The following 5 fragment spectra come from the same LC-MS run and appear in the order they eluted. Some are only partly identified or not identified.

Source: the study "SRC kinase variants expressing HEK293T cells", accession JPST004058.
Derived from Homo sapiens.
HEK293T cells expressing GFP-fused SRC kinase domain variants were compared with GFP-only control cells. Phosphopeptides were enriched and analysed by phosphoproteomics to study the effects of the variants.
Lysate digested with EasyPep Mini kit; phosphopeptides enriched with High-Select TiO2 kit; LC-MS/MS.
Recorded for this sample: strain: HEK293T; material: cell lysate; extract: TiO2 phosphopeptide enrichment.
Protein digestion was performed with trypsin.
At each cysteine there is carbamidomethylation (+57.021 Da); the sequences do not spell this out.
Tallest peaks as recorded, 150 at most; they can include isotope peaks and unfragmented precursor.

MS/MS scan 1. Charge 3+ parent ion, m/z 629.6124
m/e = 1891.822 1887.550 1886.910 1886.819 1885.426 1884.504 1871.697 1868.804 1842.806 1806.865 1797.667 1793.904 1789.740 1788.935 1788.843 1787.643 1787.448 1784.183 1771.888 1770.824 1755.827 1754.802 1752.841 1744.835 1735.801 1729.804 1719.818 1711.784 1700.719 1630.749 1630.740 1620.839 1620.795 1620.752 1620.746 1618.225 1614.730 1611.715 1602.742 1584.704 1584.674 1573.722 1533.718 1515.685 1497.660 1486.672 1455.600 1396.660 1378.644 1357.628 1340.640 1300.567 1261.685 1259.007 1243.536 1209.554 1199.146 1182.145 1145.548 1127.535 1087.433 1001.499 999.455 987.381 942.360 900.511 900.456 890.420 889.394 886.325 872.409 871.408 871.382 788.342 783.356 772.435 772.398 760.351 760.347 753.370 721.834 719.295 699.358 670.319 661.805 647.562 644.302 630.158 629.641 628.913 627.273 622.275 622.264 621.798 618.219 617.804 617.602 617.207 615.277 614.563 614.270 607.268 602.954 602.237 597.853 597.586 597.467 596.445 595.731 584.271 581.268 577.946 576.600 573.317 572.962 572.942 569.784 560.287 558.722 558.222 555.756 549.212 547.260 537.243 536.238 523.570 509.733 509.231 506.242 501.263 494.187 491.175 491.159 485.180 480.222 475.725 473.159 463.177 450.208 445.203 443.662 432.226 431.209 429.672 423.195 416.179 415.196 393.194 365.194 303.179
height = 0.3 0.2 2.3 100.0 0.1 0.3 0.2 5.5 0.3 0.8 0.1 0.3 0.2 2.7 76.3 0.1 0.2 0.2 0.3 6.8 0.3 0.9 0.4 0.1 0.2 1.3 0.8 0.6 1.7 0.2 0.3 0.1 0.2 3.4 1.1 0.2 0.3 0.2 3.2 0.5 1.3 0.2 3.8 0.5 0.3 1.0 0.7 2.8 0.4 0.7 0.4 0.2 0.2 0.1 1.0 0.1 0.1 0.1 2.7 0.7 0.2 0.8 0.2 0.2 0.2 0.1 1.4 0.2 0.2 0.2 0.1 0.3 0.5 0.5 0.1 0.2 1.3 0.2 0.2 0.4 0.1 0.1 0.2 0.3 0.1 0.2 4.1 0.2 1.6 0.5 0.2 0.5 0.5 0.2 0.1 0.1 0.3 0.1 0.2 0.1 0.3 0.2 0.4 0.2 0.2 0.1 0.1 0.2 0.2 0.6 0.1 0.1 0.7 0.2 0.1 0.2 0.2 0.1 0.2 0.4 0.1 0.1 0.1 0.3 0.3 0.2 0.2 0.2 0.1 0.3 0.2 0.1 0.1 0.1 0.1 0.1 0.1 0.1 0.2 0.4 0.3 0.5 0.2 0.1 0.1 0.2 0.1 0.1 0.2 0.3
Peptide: S(+79.97)VSHGSNHTQKPDEQR
P(correct): 60%
Not ruled out: SVS(+79.97)HGSNHTQKPDEQR (30%)
The peaks do not settle the modification site.
Peak identities (best match): 1886.82: precursor+, 644.30: y5+, 1533.72: y13+, 1602.74: y14-H2O+, 1396.66: y12+, 1145.55: b11-H3PO4+, 900.46: y7+, 772.40: y6+, 1620.75: y14+, 1486.67: b14-H3PO4+, 1243.54: b11+, 1719.82: y15+, 1001.50: y8+, 1357.63: b13-H3PO4+, 1455.60: b13+, 788.34: b8-H3PO4+, 622.26: b11++, 432.23: y3+, 1378.64: y12-H2O+, 558.22: b10++, 445.20: b9-H3PO4++, 303.18: y2+, 443.66: b8++, 670.32: y11++, 1614.73: b15-H3PO4+, 889.39: b9-H3PO4+, 558.72: b10++ iso1, 569.78: y9++, 494.19: b9++, 886.33: b8+, 509.23: b10-H3PO4++, 450.21: b5-H3PO4+, 627.27: y5-NH3+, 509.73: b10-H3PO4++ iso1, 621.80: b12-H3PO4++, 485.18: b9-H2O++, 415.20: y3-NH3+, 719.30: b13-H2O++, 617.80: y10-H2O++, 473.16: b4-H2O+, 661.81: y11-NH3++, 549.21: b10-H2O++, 617.21: b6-H2O+

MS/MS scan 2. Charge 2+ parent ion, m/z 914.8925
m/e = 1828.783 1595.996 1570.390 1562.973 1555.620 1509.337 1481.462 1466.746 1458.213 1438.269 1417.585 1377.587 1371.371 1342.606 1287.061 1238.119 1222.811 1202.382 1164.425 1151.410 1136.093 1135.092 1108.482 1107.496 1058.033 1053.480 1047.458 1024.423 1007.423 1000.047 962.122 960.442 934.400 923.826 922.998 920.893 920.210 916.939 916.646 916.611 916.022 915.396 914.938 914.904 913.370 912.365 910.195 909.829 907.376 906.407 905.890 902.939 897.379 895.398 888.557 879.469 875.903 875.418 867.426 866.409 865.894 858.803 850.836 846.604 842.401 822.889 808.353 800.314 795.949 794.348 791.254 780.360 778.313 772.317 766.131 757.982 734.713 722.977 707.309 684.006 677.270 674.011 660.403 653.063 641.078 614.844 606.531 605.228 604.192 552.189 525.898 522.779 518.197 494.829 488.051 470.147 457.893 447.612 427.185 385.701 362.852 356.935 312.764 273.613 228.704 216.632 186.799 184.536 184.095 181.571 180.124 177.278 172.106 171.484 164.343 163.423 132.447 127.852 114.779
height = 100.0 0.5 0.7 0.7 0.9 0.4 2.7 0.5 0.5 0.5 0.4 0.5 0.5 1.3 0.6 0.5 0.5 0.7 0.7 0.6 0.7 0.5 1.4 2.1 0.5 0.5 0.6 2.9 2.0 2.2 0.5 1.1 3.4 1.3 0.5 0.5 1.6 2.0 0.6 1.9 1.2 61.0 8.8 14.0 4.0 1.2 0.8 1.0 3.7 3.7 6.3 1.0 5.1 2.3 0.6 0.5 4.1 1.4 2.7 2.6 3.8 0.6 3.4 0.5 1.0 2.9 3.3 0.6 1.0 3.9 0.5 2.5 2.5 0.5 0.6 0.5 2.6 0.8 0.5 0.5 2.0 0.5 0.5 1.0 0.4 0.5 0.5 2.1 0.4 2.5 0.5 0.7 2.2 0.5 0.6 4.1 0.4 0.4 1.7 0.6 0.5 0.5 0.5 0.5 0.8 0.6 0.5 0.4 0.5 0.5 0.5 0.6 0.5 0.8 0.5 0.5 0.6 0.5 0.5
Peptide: NQEDVHTAESISY(+79.97)QK
P(correct): 80%
Not ruled out: NQEDVHTAESIS(+79.97)YQK (10%)
The peaks do not settle the modification site.
Peak identities (best match): 905.89: precursor-H2O++, 470.15: b4-NH3+, 865.89: precursor-H3PO4++, 934.40: y7+, 1024.42: b9+, 895.40: b8+, 518.20: y3+, 605.23: y4+, 1007.42: b9-NH3+, 1342.61: y11+

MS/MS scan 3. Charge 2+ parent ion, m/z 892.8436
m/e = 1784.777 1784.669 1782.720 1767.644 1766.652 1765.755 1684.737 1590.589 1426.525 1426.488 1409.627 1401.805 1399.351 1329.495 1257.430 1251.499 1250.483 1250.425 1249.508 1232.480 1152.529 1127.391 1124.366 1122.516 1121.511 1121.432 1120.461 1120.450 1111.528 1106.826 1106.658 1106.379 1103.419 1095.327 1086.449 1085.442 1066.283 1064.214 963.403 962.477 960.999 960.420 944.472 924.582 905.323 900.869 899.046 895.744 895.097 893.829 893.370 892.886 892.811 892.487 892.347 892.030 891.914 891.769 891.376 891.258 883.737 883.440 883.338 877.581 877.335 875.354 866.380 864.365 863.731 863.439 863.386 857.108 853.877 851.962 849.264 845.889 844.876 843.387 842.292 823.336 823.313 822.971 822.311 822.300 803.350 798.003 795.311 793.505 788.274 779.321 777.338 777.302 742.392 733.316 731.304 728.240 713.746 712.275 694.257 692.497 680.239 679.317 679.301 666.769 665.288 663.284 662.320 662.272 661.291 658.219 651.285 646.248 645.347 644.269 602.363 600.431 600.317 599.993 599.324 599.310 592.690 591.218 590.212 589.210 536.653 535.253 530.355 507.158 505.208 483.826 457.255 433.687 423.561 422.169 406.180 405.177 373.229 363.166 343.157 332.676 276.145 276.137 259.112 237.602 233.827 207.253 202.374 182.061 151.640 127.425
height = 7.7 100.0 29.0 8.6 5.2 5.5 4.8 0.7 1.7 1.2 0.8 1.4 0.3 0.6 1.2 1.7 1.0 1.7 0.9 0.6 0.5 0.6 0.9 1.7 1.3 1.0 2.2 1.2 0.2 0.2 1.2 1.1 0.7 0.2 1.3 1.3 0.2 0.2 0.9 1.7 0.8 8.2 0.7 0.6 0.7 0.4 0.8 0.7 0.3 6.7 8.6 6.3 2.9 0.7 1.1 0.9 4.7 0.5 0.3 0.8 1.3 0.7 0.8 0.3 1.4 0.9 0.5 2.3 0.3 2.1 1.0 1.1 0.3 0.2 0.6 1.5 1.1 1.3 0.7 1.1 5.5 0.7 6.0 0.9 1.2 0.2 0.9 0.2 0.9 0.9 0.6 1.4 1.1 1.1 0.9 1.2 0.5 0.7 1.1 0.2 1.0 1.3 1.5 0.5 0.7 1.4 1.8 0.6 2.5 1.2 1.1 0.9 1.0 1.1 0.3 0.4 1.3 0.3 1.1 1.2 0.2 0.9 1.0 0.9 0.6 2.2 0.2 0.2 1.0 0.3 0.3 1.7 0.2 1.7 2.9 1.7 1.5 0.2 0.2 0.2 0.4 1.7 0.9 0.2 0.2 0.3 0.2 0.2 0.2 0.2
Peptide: KTENGMY(+79.97)ACDLCDK
P(correct): 90%
Peak identities: 1784.67: precursor+, 661.29: b6+, 535.25: y4+, 422.17: y3+, 1250.43: b10+, 1426.49: y11+, 1106.38: y8-H2O+, 644.27: b6-NH3+, 1124.37: y8+, 713.75: y11++

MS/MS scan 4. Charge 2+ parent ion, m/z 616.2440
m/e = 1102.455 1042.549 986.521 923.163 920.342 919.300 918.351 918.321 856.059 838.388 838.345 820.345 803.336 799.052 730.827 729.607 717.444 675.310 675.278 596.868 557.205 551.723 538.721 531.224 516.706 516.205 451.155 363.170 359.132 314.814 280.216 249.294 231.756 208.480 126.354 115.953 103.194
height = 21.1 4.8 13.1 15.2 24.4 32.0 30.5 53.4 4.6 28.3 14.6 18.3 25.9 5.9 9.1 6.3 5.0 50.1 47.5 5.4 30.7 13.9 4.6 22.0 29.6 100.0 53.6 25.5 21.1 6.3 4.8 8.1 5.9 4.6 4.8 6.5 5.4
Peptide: EAIY(+79.97)SGY(+79.97)IR
P(correct): 90%
Not ruled out: EAIY(+79.97)S(+79.97)GYIR (10%)
The peaks do not settle the modification site.
Peak identities (best match): 516.21: y7++, 451.16: y6-NH3++, 918.32: y6+, 675.28: y5+, 557.21: b4+, 516.71: y7++ iso1, 531.22: y3+, 1102.46: y8+, 551.72: y8++

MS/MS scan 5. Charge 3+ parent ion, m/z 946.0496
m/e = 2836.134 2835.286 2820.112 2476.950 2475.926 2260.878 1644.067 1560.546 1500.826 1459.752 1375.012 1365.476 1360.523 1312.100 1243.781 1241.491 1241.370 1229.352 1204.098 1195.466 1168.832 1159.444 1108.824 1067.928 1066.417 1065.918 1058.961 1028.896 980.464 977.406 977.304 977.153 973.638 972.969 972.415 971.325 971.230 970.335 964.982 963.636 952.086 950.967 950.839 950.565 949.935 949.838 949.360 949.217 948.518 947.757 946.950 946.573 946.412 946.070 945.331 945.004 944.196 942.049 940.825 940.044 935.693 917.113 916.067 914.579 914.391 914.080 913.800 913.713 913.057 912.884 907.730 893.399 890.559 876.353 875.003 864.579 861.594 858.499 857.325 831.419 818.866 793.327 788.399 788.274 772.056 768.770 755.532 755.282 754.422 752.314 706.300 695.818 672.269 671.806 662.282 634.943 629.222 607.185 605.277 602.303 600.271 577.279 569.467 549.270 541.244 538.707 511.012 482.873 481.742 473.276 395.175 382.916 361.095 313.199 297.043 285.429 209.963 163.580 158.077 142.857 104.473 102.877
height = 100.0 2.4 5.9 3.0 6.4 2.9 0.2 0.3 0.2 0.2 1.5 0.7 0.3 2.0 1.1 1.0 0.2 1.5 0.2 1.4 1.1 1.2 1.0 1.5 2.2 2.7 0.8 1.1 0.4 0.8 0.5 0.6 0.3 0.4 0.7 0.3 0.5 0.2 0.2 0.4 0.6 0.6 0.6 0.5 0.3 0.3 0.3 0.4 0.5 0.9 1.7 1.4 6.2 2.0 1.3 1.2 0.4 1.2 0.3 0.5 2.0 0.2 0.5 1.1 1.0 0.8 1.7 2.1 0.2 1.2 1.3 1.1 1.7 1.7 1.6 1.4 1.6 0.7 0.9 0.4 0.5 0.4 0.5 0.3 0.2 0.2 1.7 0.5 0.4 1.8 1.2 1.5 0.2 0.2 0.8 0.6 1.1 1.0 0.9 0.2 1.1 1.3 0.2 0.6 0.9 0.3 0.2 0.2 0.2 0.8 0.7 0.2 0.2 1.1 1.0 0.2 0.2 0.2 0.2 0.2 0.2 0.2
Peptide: VNFSEEGET(+79.97)EEDDQDSSHSSVTTVK
P(correct): 10%
Not ruled out: VNFSEEGETEEDDQDSSHSS(+79.97)VTTVK (10%); VNFSEEGETEEDDQDSSHS(+79.97)SVTTVK (10%); VNFSEEGETEEDDQDSS(+79.97)HSSVTTVK (10%); anything else (60%)
The peaks do not settle the modification site.
Peak identities (best match): 2836.13: precursor+, 2475.93: y22+, 2476.95: y22+ iso1, 1065.92: y19++, 1066.42: y19++ iso1, 695.82: y13++, 706.30: b6+, 1028.90: y18-NH3++, 940.04: precursor-H2O+++, 1360.52: y24-NH3++